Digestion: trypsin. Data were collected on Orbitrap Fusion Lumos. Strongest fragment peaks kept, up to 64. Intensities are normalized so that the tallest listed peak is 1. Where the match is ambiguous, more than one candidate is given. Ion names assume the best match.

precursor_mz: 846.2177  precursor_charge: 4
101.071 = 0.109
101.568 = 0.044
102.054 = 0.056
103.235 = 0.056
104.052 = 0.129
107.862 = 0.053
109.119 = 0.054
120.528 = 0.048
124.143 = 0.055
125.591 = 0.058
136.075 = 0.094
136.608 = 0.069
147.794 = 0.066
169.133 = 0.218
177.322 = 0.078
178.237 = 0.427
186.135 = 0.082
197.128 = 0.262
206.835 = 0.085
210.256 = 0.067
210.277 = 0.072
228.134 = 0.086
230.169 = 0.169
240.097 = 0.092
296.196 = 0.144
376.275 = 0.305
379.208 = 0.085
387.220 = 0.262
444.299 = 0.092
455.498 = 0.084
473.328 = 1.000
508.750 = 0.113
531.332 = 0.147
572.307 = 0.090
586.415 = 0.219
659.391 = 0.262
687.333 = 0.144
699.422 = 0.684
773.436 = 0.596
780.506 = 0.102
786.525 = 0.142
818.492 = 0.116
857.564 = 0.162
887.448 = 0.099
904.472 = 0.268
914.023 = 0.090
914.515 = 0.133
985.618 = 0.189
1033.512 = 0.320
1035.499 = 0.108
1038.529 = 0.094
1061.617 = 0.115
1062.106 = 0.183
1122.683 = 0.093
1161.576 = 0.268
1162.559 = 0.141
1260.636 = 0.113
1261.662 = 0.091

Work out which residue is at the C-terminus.
It is lysine (K).

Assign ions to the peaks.
  376.275 y1
  473.328 y2
  586.415 y3
  786.525 y5
  857.564 y6
  985.618 y7
  1122.683 y8
  914.023 y14^2
  1061.617 y17^2
  444.299 b2
  531.332 b3
  659.391 b4
  773.436 b5
  904.472 b6
  1033.512 b7
  1161.576 b8
  1260.636 b9
  887.448 b6-17
  169.133 internal VP-28
  197.128 internal VP
  228.134 internal QV
  296.196 internal VPV
  379.208 internal LHQ
  572.307 internal PVVFE
  687.333 internal PVVFED
  101.071 imm(Q)
  102.054 imm(E)
  104.052 imm(M)
  230.169 tag ion

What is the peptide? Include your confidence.
#1 [+229.1629]-TLSQNMEQVPVVFEDVTLHQATVLPK[+229.1629] - very strong

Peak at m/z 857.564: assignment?
The ion at m/z 857.564 is y6, corresponding to the last 6 residues (ATVLPK), charge 1+.

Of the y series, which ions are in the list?
y1, y2, y3, y5, y6, y7, y8, y14 and y17.

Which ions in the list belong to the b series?
b2, b3, b4, b5, b6, b7, b8 and b9.